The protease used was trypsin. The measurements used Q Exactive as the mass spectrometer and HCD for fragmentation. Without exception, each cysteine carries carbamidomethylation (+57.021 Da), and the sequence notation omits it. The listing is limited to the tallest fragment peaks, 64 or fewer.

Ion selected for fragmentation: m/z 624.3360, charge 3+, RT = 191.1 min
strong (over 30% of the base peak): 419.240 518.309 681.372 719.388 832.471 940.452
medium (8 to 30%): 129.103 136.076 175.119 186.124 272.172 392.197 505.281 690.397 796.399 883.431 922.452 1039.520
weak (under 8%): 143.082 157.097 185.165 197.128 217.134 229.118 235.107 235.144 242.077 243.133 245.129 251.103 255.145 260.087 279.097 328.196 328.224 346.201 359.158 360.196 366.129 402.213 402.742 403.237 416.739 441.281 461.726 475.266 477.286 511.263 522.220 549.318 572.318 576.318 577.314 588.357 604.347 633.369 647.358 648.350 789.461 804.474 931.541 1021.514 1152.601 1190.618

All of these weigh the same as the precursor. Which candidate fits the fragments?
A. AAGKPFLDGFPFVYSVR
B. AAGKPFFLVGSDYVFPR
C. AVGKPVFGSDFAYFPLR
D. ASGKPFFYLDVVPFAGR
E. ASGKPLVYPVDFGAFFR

Final answer: B, AAGKPFFLVGSDYVFPR.

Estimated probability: 99%
Matched peaks:
129.103	internal-VG-CO
136.076	immonium Y
143.082	b(2)
157.097	internal-VG
175.119	y(1)
186.124	internal-GK
217.134	internal-PF-CO
242.077	internal-GSD-H2O
245.129	internal-PF
251.103	internal-DY-CO
255.145	y(2)-NH3
260.087	internal-GSD
272.172	y(2)
279.097	internal-DY
328.196	b(4)
359.158	internal-VGSD
360.196	b(7)(2+)
366.129	internal-SDY
392.197	internal-PFF
402.213	y(3)-NH3
416.739	b(8)(2+)
419.240	y(3)
461.726	y(8)-H2O(2+)
505.281	internal-PFFL
511.263	y(9)-H2O(2+)
518.309	y(4)
572.318	b(6)
604.347	internal-PFFLV
681.372	y(5)
719.388	b(7)
796.399	y(6)
804.474	a(8)
832.471	b(8)
883.431	y(7)
931.541	b(9)
940.452	y(8)
1021.514	y(9)-H2O
1039.520	y(9)
1152.601	y(10)
1190.618	b(12)